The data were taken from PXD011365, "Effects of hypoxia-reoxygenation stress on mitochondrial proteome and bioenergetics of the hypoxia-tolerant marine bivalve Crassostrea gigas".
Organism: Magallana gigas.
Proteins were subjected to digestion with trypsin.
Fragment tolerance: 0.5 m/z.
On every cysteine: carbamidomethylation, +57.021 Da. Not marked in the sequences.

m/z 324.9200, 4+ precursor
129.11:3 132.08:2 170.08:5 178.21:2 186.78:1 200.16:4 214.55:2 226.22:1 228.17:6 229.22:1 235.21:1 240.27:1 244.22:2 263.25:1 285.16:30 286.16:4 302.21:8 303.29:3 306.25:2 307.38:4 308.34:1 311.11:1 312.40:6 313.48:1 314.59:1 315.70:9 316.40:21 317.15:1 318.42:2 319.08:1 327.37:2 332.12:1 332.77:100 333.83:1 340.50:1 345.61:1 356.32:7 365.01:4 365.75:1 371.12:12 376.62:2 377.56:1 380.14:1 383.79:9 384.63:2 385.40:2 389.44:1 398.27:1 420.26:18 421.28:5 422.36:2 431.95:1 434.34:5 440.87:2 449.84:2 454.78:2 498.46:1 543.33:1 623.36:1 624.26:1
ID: WDPEKPGDKPK
ID confidence: 99%
Mods: none
Chemical formula: C59H89N15O18
Mass error: -0.1 ppm
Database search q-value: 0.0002
Measured neutral mass: 1295.651 Da
Fragment assignments:
129.11 y1-H2O
302.21 b2
332.77 y9+++
371.12 a3 or y10+++